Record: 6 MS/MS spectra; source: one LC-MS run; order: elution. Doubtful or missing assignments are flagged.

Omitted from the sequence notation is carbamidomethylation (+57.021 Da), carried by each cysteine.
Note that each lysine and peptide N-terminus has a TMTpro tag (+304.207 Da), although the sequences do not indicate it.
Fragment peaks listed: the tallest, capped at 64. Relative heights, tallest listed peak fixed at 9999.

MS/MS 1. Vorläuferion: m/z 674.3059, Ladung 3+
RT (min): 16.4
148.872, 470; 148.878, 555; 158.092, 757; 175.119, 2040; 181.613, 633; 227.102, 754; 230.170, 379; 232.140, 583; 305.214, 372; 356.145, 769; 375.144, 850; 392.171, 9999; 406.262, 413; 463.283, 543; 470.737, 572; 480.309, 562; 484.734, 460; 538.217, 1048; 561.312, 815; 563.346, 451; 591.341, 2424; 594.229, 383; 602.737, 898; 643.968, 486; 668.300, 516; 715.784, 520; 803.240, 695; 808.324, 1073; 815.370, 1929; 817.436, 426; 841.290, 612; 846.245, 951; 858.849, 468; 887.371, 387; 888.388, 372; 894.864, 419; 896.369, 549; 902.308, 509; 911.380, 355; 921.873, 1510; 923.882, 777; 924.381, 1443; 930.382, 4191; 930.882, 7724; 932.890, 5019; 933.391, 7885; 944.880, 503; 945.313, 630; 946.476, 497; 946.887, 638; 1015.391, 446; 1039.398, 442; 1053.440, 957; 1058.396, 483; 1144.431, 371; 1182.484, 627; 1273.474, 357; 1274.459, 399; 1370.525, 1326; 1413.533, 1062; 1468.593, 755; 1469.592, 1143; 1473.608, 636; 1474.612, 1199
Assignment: TGQPEELVSCSDCGR, carrying a sodium ion in place of a proton (+21.982 Da) at an undetermined site
Match confidence: 0.90
Not ruled out: n/a
Organism: Homo sapiens
Fragment annotation:
148.872, 470 [n/a]; 148.878, 555 [n/a]; 158.092, 757 [y1-NH3]; 175.119, 2040 [y1]; 181.613, 633 [n/a]; 227.102, 754 [n/a]; 230.170, 379 [n/a]; 232.140, 583 [y2]; 305.214, 372 [cleaved tag]; 356.145, 769 [n/a]; 375.144, 850 [y3-NH3]; 392.171, 9999 [y3]; 406.262, 413 [b1]; 463.283, 543 [b2]; 470.737, 572 [n/a]; 480.309, 562 [n/a]; 484.734, 460 [n/a]; 538.217, 1048 [n/a]; 561.312, 815 [n/a]; 563.346, 451 [a3]; 591.341, 2424 [b3]; 594.229, 383 [y5]; 602.737, 898 [y10++]; 643.968, 486 [n/a]; 668.300, 516 [precursor-H2O+++]; 715.784, 520 [y12++]; 803.240, 695 [n/a]; 808.324, 1073 [y14++]; 815.370, 1929 [n/a]; 817.436, 426 [b5]; 841.290, 612 [y7]; 846.245, 951 [n/a]; 858.849, 468 [n/a]; 887.371, 387 [n/a]; 888.388, 372 [n/a]; 894.864, 419 [n/a]; 896.369, 549 [n/a]; 902.308, 509 [n/a]; 911.380, 355 [n/a]; 921.873, 1510 [n/a]; 923.882, 777 [n/a]; 924.381, 1443 [n/a]; 930.382, 4191 [n/a]; 930.882, 7724 [n/a]; 932.890, 5019 [n/a]; 933.391, 7885 [n/a]; 944.880, 503 [n/a]; 945.313, 630 [n/a]; 946.476, 497 [n/a]; 946.887, 638 [n/a]; 1015.391, 446 [n/a]; 1039.398, 442 [n/a]; 1053.440, 957 [y9]; 1058.396, 483 [n/a]; 1144.431, 371 [n/a]; 1182.484, 627 [n/a]; 1273.474, 357 [n/a]; 1274.459, 399 [n/a]; 1370.525, 1326 [n/a]; 1413.533, 1062 [y12-NH3]; 1468.593, 755 [n/a]; 1469.592, 1143 [n/a]; 1473.608, 636 [n/a]; 1474.612, 1199 [n/a]

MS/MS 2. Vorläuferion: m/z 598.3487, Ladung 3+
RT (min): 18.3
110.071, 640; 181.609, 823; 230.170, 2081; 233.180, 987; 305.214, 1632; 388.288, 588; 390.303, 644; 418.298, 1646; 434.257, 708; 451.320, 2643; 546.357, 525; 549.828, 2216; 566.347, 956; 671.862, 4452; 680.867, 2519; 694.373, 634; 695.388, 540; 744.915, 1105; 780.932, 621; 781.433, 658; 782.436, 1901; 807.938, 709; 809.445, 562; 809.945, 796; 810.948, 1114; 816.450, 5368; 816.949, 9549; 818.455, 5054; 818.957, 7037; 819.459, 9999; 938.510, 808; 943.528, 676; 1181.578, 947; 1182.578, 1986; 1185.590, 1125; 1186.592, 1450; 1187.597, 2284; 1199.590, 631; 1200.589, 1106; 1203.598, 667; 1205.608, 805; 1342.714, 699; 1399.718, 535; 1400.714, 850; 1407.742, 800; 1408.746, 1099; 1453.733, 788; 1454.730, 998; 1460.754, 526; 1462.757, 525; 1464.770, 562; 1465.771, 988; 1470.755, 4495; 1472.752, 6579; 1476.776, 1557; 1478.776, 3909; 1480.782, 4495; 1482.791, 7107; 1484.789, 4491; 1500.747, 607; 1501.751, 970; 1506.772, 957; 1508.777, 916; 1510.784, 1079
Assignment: no reliable match

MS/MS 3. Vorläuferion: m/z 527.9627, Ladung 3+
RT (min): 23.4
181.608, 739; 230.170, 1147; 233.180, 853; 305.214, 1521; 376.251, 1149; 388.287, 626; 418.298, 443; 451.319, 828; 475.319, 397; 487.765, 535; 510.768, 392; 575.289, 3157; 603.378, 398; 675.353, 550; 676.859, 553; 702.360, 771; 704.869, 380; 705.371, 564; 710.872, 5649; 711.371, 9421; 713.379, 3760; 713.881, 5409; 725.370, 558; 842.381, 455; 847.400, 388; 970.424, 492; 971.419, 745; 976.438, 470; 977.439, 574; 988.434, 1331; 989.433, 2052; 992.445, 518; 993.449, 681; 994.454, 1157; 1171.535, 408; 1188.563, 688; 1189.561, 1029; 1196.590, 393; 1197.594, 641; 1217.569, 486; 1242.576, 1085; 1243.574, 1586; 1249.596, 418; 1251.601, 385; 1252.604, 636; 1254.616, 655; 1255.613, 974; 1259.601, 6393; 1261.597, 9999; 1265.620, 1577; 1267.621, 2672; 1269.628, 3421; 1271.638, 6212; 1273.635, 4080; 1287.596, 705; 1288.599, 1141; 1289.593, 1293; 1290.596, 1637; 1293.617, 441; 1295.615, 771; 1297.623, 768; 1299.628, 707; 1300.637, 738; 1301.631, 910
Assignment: none found

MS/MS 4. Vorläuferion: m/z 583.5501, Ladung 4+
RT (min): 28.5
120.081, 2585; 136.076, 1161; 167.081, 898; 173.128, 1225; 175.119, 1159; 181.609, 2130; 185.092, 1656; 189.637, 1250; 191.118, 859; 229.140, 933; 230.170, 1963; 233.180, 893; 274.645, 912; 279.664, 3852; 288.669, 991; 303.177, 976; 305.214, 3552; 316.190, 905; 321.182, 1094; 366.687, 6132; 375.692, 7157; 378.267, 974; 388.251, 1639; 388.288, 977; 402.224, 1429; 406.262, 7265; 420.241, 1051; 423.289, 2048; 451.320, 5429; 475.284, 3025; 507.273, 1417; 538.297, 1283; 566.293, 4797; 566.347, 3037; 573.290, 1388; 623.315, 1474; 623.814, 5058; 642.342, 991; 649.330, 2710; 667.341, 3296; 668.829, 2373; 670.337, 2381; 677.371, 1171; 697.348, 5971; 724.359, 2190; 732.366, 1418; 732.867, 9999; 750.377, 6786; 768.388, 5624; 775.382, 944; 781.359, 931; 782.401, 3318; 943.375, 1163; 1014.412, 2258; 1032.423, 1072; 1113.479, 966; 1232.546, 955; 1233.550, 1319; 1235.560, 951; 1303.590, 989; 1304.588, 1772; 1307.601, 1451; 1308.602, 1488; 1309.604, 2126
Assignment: TCTTVAFTQVNSEDK + a sodium ion in place of a proton (+21.982 Da) (site open)
Match confidence: 0.90
Not ruled out: n/a
Organism: Homo sapiens
Fragment annotation:
120.081, 2585 [immonium F]; 136.076, 1161 [n/a]; 167.081, 898 [n/a]; 173.128, 1225 [n/a]; 175.119, 1159 [n/a]; 181.609, 2130 [n/a]; 185.092, 1656 [n/a]; 189.637, 1250 [n/a]; 191.118, 859 [n/a]; 229.140, 933 [n/a]; 230.170, 1963 [n/a]; 233.180, 893 [n/a]; 274.645, 912 [n/a]; 279.664, 3852 [n/a]; 288.669, 991 [n/a]; 303.177, 976 [n/a]; 305.214, 3552 [cleaved tag]; 316.190, 905 [n/a]; 321.182, 1094 [n/a]; 366.687, 6132 [n/a]; 375.692, 7157 [n/a]; 378.267, 974 [a1]; 388.251, 1639 [n/a]; 388.288, 977 [n/a]; 402.224, 1429 [n/a]; 406.262, 7265 [b1]; 420.241, 1051 [n/a]; 423.289, 2048 [n/a]; 451.320, 5429 [y1]; 475.284, 3025 [n/a]; 507.273, 1417 [n/a]; 538.297, 1283 [a2]; 566.293, 4797 [b2]; 566.347, 3037 [y2]; 573.290, 1388 [y7++]; 623.315, 1474 [n/a]; 623.814, 5058 [y8++]; 642.342, 991 [n/a]; 649.330, 2710 [b3-H2O]; 667.341, 3296 [b3]; 668.829, 2373 [n/a]; 670.337, 2381 [n/a]; 677.371, 1171 [n/a]; 697.348, 5971 [y9++]; 724.359, 2190 [y10-NH3++]; 732.366, 1418 [n/a]; 732.867, 9999 [y10++]; 750.377, 6786 [b4-H2O]; 768.388, 5624 [b4]; 775.382, 944 [n/a]; 781.359, 931 [n/a]; 782.401, 3318 [y11++]; 943.375, 1163 [n/a]; 1014.412, 2258 [n/a]; 1032.423, 1072 [n/a]; 1113.479, 966 [n/a]; 1232.546, 955 [n/a]; 1233.550, 1319 [n/a]; 1235.560, 951 [n/a]; 1303.590, 989 [n/a]; 1304.588, 1772 [n/a]; 1307.601, 1451 [n/a]; 1308.602, 1488 [n/a]; 1309.604, 2126 [n/a]

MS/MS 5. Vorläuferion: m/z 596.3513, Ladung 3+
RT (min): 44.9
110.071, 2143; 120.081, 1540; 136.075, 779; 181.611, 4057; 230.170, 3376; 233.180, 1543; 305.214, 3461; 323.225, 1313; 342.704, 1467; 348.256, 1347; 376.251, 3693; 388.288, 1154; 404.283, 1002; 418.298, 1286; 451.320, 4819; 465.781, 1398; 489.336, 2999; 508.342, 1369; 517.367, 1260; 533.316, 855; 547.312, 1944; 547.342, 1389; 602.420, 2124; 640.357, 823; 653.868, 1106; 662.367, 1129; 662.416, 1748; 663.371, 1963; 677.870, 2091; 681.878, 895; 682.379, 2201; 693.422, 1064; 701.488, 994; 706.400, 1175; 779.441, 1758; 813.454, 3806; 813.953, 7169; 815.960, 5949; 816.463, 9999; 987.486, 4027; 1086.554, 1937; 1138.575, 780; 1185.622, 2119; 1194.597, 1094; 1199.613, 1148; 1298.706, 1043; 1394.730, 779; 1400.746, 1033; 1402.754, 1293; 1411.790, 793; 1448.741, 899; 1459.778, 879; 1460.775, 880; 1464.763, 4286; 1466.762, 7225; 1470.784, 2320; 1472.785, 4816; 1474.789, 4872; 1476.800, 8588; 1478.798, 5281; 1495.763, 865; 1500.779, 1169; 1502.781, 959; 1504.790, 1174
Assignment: ALIVVPCAEGK and a sodium ion in place of a proton (+21.982 Da), position not fixed by the fragments
Match confidence: 0.90
Not ruled out: n/a
Organism: Homo sapiens
Fragment annotation:
110.071, 2143 [n/a]; 120.081, 1540 [n/a]; 136.075, 779 [n/a]; 181.611, 4057 [n/a]; 230.170, 3376 [n/a]; 233.180, 1543 [n/a]; 305.214, 3461 [cleaved tag]; 323.225, 1313 [n/a]; 342.704, 1467 [n/a]; 348.256, 1347 [a1]; 376.251, 3693 [b1]; 388.288, 1154 [n/a]; 404.283, 1002 [n/a]; 418.298, 1286 [n/a]; 451.320, 4819 [y1]; 465.781, 1398 [n/a]; 489.336, 2999 [b2]; 508.342, 1369 [y2]; 517.367, 1260 [n/a]; 533.316, 855 [n/a]; 547.312, 1944 [n/a]; 547.342, 1389 [n/a]; 602.420, 2124 [b3]; 640.357, 823 [n/a]; 653.868, 1106 [n/a]; 662.367, 1129 [n/a]; 662.416, 1748 [n/a]; 663.371, 1963 [n/a]; 677.870, 2091 [n/a]; 681.878, 895 [n/a]; 682.379, 2201 [n/a]; 693.422, 1064 [n/a]; 701.488, 994 [b4]; 706.400, 1175 [y10++]; 779.441, 1758 [n/a]; 813.454, 3806 [n/a]; 813.953, 7169 [n/a]; 815.960, 5949 [n/a]; 816.463, 9999 [n/a]; 987.486, 4027 [y6]; 1086.554, 1937 [y7]; 1138.575, 780 [n/a]; 1185.622, 2119 [y8]; 1194.597, 1094 [n/a]; 1199.613, 1148 [n/a]; 1298.706, 1043 [y9]; 1394.730, 779 [n/a]; 1400.746, 1033 [n/a]; 1402.754, 1293 [n/a]; 1411.790, 793 [y10]; 1448.741, 899 [n/a]; 1459.778, 879 [n/a]; 1460.775, 880 [n/a]; 1464.763, 4286 [n/a]; 1466.762, 7225 [n/a]; 1470.784, 2320 [n/a]; 1472.785, 4816 [n/a]; 1474.789, 4872 [n/a]; 1476.800, 8588 [n/a]; 1478.798, 5281 [n/a]; 1495.763, 865 [n/a]; 1500.779, 1169 [n/a]; 1502.781, 959 [n/a]; 1504.790, 1174 [n/a]

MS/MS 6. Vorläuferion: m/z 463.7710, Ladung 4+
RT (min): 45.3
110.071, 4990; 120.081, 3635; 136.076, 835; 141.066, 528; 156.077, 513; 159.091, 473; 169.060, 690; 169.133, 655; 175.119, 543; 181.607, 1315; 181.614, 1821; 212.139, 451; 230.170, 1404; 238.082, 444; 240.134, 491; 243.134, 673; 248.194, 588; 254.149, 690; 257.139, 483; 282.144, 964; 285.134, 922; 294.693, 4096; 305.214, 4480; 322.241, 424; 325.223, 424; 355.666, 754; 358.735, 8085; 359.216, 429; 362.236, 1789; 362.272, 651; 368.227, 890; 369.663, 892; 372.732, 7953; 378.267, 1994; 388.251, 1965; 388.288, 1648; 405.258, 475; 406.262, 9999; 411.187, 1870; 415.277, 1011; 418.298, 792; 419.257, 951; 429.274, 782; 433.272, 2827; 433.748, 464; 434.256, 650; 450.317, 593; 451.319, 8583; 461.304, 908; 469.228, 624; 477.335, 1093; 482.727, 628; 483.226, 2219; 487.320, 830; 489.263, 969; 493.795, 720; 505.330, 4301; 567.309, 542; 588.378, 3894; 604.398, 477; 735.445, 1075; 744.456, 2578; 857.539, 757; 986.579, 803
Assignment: TVVT(-18.01)GIEMFHK
Match confidence: 0.85
Not ruled out: n/a
Backbone bonds with an ion: 9 of 10 | Organism: Homo sapiens
Fragment annotation:
110.071, 4990 [immonium H]; 120.081, 3635 [immonium F]; 136.076, 835 [n/a]; 141.066, 528 [int. T(-18.01)G]; 156.077, 513 [n/a]; 159.091, 473 [n/a]; 169.060, 690 [n/a]; 169.133, 655 [n/a]; 175.119, 543 [n/a]; 181.607, 1315 [n/a]; 181.614, 1821 [n/a]; 212.139, 451 [n/a]; 230.170, 1404 [n/a]; 238.082, 444 [n/a]; 240.134, 491 [int. VT(-18.01)G]; 243.134, 673 [int. IE]; 248.194, 588 [n/a]; 254.149, 690 [int. T(-18.01)GI]; 257.139, 483 [int. FH-CO]; 282.144, 964 [n/a]; 285.134, 922 [int. FH]; 294.693, 4096 [y2++]; 305.214, 4480 [cleaved tag]; 322.241, 424 [n/a]; 325.223, 424 [n/a]; 355.666, 754 [n/a]; 358.735, 8085 [n/a]; 359.216, 429 [n/a]; 362.236, 1789 [n/a]; 362.272, 651 [n/a]; 368.227, 890 [y3++]; 369.663, 892 [n/a]; 372.732, 7953 [n/a]; 378.267, 1994 [a1]; 388.251, 1965 [n/a]; 388.288, 1648 [n/a]; 405.258, 475 [n/a]; 406.262, 9999 [b1]; 411.187, 1870 [n/a]; 415.277, 1011 [n/a]; 418.298, 792 [n/a]; 419.257, 951 [n/a]; 429.274, 782 [n/a]; 433.272, 2827 [n/a]; 433.748, 464 [y4++]; 434.256, 650 [n/a]; 450.317, 593 [n/a]; 451.319, 8583 [y1]; 461.304, 908 [n/a]; 469.228, 624 [n/a]; 477.335, 1093 [a2]; 482.727, 628 [n/a]; 483.226, 2219 [n/a]; 487.320, 830 [b2-H2O]; 489.263, 969 [y5-H2O++]; 493.795, 720 [n/a]; 505.330, 4301 [b2]; 567.309, 542 [n/a]; 588.378, 3894 [y2]; 604.398, 477 [b3]; 735.445, 1075 [y3]; 744.456, 2578 [b5]; 857.539, 757 [b6]; 986.579, 803 [b7]

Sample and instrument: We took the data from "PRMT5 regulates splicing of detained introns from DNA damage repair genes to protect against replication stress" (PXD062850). The sample originates from Homo sapiens. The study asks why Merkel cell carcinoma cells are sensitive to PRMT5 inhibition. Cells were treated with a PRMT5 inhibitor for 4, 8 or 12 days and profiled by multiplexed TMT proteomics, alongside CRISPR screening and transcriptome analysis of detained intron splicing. Urea lysis, reduction and alkylation, chloroform-methanol precipitation, LysC/trypsin digestion, TMT labelling, basic pH reversed-phase fractionation (96 concatenated to 24, 12 analysed), LC-MS/MS on Orbitrap Eclipse. Recorded for this sample: material: Merkel cell carcinoma cells. Digested with trypsin. How were the spectra acquired? On Orbitrap Eclipse, using HCD.